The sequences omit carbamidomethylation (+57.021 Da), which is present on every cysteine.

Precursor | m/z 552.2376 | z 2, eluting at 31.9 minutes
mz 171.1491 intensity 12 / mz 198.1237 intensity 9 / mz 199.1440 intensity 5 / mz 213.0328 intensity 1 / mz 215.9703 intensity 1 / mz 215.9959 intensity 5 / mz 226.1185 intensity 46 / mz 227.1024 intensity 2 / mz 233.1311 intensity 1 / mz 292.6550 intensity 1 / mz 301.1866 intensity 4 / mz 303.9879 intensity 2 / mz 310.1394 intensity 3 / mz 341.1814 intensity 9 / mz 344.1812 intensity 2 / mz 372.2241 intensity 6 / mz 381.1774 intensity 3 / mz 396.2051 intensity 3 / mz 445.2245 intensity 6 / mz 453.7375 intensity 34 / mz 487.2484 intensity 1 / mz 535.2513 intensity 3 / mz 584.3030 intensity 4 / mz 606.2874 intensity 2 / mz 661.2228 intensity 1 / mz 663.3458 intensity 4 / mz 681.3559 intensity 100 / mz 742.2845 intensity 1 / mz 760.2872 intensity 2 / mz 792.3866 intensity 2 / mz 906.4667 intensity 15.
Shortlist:
1. SSM(+15.99)DHSVPEV (60%)
2. another sequence or form (40%)
Observed mass: 1102.461 Da
Assignments:
mz 171.1491 intensity 12 (?) / mz 198.1237 intensity 9 (?) / mz 199.1440 intensity 5 (?) / mz 213.0328 intensity 1 (?) / mz 215.9703 intensity 1 (?) / mz 215.9959 intensity 5 (?) / mz 226.1185 intensity 46 (?) / mz 227.1024 intensity 2 (?) / mz 233.1311 intensity 1 (?) / mz 292.6550 intensity 1 (?) / mz 301.1866 intensity 4 (?) / mz 303.9879 intensity 2 (?) / mz 310.1394 intensity 3 (?) / mz 341.1814 intensity 9 (?) / mz 344.1812 intensity 2 (y3) / mz 372.2241 intensity 6 (?) / mz 381.1774 intensity 3 (?) / mz 396.2051 intensity 3 (?) / mz 445.2245 intensity 6 (?) / mz 453.7375 intensity 34 (?) / mz 487.2484 intensity 1 (?) / mz 535.2513 intensity 3 (?) / mz 584.3030 intensity 4 (?) / mz 606.2874 intensity 2 (?) / mz 661.2228 intensity 1 (b6) / mz 663.3458 intensity 4 (?) / mz 681.3559 intensity 100 (?) / mz 742.2845 intensity 1 (b7-H2O) / mz 760.2872 intensity 2 (b7) / mz 792.3866 intensity 2 (?) / mz 906.4667 intensity 15 (?).
Probable second peptide in the scan: VVPQPPDAPGK, 2+, precursor 552.81. Ions: b2 199.1440, y3 301.1866, y4 372.2241, y5 487.2484, y6 584.3030, y7 681.3559, y9 906.4667

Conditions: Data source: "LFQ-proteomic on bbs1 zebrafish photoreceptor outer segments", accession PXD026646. Organism: Danio rerio. The sample: material: photoreceptor outer segments (retina); genotype: bbs1 knockout; time: adult, 5 months; extract: sucrose gradient enriched outer segments. Digestion protease: trypsin. MS/MS on Q Exactive HF, fragmentation by HCD.